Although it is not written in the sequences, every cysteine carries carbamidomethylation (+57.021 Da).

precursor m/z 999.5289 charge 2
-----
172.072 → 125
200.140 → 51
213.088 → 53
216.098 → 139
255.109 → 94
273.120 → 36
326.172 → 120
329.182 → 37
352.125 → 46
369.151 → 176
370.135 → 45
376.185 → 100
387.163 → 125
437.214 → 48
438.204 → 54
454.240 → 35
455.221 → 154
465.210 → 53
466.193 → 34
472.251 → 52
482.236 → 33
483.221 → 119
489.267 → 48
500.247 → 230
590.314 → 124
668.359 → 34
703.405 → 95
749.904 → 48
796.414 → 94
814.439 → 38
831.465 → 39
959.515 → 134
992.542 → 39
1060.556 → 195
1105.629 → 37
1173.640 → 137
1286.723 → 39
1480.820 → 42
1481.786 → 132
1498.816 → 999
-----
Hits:
1. GNTNIPDLLTQQLTLNDK, probability 99%
Modifications: none
Calculated monoisotopic mass: 1997.0429 Da
Explained intensity: 85%
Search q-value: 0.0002
Protein: Peroxisomal biogenesis factor 3 (LOC113499318, A0A7E5W4F4)
Order not fixed by the main ion series: G1-N2, P6-D7, N16-K18
Fragment ions:
b2	172.072
PD internal	213.088
NT internal	216.098
b3-H2O	255.109
b3	273.120
IPD internal	326.172
TNI internal	329.182
b4-H2O	369.151
b4-NH3	370.135
y3	376.185
b4	387.163
a5	472.251
b5-H2O	482.236
b5-NH3	483.221
y4	489.267
b5	500.247
y5	590.314
PDLLTQ internal	668.359
y6	703.405
y13^2+	749.904
y7-NH3	814.439
y7	831.465
y8	959.515
y9	1060.556
y10	1173.640
y11	1286.723
y13-H2O	1480.820
y13-NH3	1481.786
y13	1498.816

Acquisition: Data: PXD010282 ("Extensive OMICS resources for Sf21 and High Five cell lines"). Species listed for the study: Spodoptera frugiperda and Trichoplusia ni. Sample details: strain: High Five; material: cells; extract: tryptic peptides, high pH reversed-phase prefractionated; method: MaxQuant Andromeda peak list, HCD FTMS. Digest: trypsin. Peaks come from MaxQuant's processed lists, in which most multiply charged fragments are given as 1+.